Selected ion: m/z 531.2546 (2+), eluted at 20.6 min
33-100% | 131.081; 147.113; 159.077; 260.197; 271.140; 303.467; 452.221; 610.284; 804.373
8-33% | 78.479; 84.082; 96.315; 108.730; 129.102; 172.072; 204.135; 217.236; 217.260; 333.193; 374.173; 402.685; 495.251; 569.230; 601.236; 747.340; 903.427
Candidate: SAVGHDYQGK
Estimated confidence: 99%
Not ruled out: none in contention
Calculated mass: 1060.4938 Da | Share of listed intensity explained: 54% | Cleavages seen: 7 of 9 | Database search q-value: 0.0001 | Taxon: Drosophila melanogaster
Ion assignments:
84.08: Imm-K-NH3
129.10: y1-H2O
131.08: a2
147.11: y1
159.08: b2
204.14: y2
374.17: y6++
402.69: y7++
452.22: b5
495.25: y4
610.28: y5
747.34: y6
804.37: y7
903.43: y8

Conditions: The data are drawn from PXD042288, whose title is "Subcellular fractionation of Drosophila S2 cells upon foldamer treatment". The sample analysed here came from Drosophila melanogaster. Sample details: material: cultured cells; medium: Schneider's Drosophila medium; time: 48 h. Proteolytic enzyme: trypsin. How were the spectra acquired? On Q Exactive HF, using HCD.